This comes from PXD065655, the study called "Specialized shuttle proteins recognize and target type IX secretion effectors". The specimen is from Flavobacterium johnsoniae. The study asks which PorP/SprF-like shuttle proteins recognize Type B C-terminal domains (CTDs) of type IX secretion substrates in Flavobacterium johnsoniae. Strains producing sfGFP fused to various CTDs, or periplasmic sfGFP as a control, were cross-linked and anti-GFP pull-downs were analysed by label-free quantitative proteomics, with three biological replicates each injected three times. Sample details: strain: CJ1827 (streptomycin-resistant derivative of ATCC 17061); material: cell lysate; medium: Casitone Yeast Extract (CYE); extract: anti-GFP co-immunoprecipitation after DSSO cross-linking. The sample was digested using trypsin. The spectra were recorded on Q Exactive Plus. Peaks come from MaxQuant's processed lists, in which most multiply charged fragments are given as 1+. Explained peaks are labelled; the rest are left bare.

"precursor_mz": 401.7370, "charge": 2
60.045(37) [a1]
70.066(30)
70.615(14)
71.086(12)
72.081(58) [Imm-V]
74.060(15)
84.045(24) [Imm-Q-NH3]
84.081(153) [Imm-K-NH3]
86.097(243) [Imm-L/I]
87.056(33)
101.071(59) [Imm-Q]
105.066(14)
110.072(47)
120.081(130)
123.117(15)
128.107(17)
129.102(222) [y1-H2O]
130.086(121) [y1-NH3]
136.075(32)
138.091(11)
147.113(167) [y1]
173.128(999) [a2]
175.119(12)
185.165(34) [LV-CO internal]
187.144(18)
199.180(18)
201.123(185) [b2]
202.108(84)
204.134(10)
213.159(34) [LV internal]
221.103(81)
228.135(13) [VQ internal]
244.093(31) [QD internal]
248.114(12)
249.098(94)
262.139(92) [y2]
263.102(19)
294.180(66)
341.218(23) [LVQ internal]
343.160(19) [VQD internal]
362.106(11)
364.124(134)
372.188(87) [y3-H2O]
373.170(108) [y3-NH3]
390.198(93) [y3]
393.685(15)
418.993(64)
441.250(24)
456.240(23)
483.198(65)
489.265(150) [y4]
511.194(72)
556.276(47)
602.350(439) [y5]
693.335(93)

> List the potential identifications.
SILVQDK
Certainty: secure, 99%

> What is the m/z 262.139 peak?
The peak at m/z 262.139 belongs to y2, i.e. the last 2 residues (DK), charge 1+.

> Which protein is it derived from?
Hypothetical lipoprotein (Fjoh_1177, A5FKQ1), residues 42 to 48.

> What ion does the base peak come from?
m/z 173.128 is identified as a2, representing the first 2 residues (SI), charge 1+, minus CO.